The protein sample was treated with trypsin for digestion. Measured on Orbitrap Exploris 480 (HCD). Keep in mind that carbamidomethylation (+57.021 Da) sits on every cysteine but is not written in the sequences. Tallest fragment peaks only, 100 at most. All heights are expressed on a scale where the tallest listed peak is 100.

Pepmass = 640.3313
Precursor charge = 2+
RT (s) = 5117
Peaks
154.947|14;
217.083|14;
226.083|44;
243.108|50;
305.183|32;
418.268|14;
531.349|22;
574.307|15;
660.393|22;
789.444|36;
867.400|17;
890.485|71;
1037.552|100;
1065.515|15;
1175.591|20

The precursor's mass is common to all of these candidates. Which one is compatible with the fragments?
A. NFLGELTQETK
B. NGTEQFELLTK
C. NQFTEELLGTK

Answer: C
How many b and y ions match? 0 for A, 0 for B and 8 for C.

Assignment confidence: 0.99
Ions assigned: b2-NH3 = 226.083 | b2 = 243.108 | y3 = 305.183 | y4 = 418.268 | y5 = 531.349 | y10-H2O++ = 574.307 | y6 = 660.393 | y7 = 789.444 | y8 = 890.485 | y9 = 1037.552